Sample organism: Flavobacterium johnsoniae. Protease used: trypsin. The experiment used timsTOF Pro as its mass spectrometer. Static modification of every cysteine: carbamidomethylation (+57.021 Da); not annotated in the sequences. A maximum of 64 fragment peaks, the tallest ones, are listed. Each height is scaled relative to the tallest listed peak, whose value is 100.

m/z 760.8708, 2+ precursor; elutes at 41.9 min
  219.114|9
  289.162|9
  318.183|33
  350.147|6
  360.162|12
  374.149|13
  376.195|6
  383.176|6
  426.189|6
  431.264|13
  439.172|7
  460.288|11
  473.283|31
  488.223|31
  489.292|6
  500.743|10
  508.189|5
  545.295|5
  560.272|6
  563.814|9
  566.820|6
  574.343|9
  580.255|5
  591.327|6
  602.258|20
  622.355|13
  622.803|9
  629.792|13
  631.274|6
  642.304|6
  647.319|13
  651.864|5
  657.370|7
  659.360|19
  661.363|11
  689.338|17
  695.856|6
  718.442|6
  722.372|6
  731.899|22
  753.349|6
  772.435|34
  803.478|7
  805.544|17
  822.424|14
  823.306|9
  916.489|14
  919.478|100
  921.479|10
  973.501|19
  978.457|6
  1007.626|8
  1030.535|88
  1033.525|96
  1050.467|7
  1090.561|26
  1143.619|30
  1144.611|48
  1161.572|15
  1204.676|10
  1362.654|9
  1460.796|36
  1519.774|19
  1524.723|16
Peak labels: y2 (289.162); y4 (473.283); y5 (659.360); y6 (822.424); y7 (919.478); y8 (1033.525); y9 (1161.572); b3 (360.162); b4 (488.223); b5 (602.258); internal MQN (374.149)
Peptide matches:
1) DIMQNPYWAINR (99%)
Modifications: none
Formula: C68H101N19O19S
Calculated mass: 1519.7242 Da
Explained intensity: 33%
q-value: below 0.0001
Taxon: Flavobacterium johnsoniae